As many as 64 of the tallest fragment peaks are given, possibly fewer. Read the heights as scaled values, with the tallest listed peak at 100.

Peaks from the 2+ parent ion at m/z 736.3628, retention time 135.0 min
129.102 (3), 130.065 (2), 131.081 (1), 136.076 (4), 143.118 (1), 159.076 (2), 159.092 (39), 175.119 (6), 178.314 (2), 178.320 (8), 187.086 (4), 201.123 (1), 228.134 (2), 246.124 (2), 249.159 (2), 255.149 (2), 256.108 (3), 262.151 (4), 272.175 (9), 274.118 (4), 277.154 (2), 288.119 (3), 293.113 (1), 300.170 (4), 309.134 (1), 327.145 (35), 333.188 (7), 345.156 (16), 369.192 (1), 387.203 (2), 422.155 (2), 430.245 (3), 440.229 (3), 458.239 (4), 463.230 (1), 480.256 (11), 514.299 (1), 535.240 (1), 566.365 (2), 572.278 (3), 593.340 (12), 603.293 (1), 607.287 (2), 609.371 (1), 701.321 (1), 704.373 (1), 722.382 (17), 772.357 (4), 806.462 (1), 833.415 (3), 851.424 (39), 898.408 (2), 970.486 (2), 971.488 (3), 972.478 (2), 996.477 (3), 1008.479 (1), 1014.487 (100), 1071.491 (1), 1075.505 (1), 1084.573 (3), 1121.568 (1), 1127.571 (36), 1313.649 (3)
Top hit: ASWLYEELFASR
Estimated confidence: 99%
Formula: C69H98N16O20
Calculated mass: 1470.7143 Da
Precursor error: -2.2 ppm
Explained intensity: 86%
Bond coverage: 10 of 11
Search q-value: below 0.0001
Annotation: 131.081 [a2]; 136.076 [imm Y]; 159.076 [b2]; 159.092 [imm W]; 175.119 [y1]; 246.124 [int. SW-CO]; 249.159 [int. LY-CO]; 256.108 [int. SW-H2O]; 262.151 [y2]; 272.175 [int. WL-CO]; 274.118 [int. SW]; 277.154 [int. LY]; 293.113 [int. YE]; 300.170 [int. WL]; 327.145 [b3-H2O]; 333.188 [y3]; 345.156 [b3]; 369.192 [int. SWL-H2O]; 387.203 [int. SWL]; 422.155 [int. YEE]; 430.245 [a4]; 440.229 [b4-H2O]; 458.239 [b4]; 463.230 [y4-NH3]; 480.256 [y4]; 535.240 [int. LYEE]; 593.340 [y5]; 603.293 [b5-H2O]; 704.373 [y6-H2O]; 722.382 [y6]; 833.415 [y7-H2O]; 851.424 [y7]; 996.477 [y8-H2O]; 1014.487 [y8]; 1127.571 [y9]; 1313.649 [y10]

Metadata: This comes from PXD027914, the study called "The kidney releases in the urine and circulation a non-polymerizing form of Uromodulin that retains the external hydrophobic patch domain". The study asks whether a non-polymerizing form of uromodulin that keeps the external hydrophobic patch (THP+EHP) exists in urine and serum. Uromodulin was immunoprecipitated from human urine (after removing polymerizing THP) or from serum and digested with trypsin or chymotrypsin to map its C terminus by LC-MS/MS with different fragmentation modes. Sample details: organism: Homo sapiens; method: Orbitrap Fusion Lumos, trypsin digest, EThcD. enzyme=trypsin. Fragmentation technique: HCD.